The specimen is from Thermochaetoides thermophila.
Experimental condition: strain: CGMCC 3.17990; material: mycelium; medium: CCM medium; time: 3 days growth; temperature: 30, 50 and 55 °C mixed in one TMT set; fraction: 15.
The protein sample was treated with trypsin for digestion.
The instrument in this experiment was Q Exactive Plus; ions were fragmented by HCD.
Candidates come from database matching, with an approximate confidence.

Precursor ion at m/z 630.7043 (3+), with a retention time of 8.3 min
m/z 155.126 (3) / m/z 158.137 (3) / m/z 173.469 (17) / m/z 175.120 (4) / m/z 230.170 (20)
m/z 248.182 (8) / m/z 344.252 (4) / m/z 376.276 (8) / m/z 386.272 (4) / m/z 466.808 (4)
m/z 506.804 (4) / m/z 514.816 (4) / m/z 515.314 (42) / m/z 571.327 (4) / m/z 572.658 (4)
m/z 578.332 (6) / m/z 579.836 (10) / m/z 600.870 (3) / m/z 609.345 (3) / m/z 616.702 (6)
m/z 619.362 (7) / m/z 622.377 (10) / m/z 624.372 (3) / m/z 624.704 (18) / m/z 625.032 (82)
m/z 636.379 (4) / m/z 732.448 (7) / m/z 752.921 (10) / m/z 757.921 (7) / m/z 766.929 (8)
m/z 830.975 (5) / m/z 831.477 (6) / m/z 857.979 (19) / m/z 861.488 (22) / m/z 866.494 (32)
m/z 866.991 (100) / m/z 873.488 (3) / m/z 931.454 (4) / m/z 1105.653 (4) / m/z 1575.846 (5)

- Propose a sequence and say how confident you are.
  - (tmt)-RGNK(tmt)DEINEK(tmt)	almost certain, 99%

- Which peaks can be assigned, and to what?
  [(625.032, "prec-NH3+++"), (515.314, "b5++"), (861.488, "y5"), (230.170, "intact tag"), (624.704, "prec-H2O+++"), (579.836, "b6++"), (752.921, "y9++"), (376.276, "y1"), (757.921, "b9++"), (619.362, "y3"), (732.448, "y4"), (506.804, "b5-NH3++"), (386.272, "b1"), (571.327, "b6-NH3++"), (636.379, "b7++")]

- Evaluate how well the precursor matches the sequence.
  Theoretical m/z 630.7052; mass error -1.5 ppm.

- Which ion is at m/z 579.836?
  It is b6++ at m/z 579.836: the first 6 residues (RGNKDE), charge 2+.